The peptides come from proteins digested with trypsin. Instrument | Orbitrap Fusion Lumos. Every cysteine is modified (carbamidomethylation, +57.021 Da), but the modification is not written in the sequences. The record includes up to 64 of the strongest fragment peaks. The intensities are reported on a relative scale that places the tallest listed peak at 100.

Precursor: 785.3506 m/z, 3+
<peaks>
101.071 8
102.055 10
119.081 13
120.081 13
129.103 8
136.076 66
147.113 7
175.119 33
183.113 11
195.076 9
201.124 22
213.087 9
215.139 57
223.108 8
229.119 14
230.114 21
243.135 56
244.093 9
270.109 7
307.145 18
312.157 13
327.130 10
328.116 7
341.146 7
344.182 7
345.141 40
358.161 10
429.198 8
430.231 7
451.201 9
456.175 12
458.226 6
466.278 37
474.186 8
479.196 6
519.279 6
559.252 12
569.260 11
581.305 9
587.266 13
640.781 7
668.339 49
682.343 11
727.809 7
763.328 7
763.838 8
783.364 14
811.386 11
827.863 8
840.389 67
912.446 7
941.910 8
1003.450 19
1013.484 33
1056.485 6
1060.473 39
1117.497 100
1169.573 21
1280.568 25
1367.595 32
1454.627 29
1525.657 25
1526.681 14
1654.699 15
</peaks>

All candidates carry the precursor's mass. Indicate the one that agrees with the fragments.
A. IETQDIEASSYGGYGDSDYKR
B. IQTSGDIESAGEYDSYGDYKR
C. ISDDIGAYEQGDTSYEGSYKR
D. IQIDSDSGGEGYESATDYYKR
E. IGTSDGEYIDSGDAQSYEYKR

The answer is A, IETQDIEASSYGGYGDSDYKR. b and y ions matched to peaks: 23 for A, 5 for B, 3 for C, 2 for D and 2 for E.

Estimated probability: 0.99
Peak identities: 1117.50 y(10) | 840.39 y(7) | 136.08 Imm-Y | 215.14 a(2) | 243.14 b(2) | 668.34 y(5) | 345.14 internal TQD | 1060.47 y(9) | 466.28 y(3) | 175.12 y(1) | 1367.60 y(12) | 1454.63 y(13) | 1280.57 y(11) | 1525.66 y(14) | 201.12 internal DI-CO | 230.11 internal TQ | 1003.45 y(8) | 1654.70 y(15) | 783.36 y(6) | 229.12 internal DI | 587.27 b(5) | 559.25 y(10)++ | 811.39 b(7)-H2O | 569.26 b(5)-H2O | 682.34 b(6)-H2O | 358.16 internal DIE | 102.06 Imm-E | 327.13 internal TQD-H2O | 244.09 internal QD | 581.31 y(4) | 827.86 y(15)++ | 474.19 internal ETQD | 429.20 internal DIEA | 101.07 Imm-Q | 941.91 y(17)++ | 727.81 y(13)++ | 763.33 y(14)++ | 344.18 b(3) | 640.78 y(11)++ | 458.23 internal TQDI | 1056.49 b(10)-H2O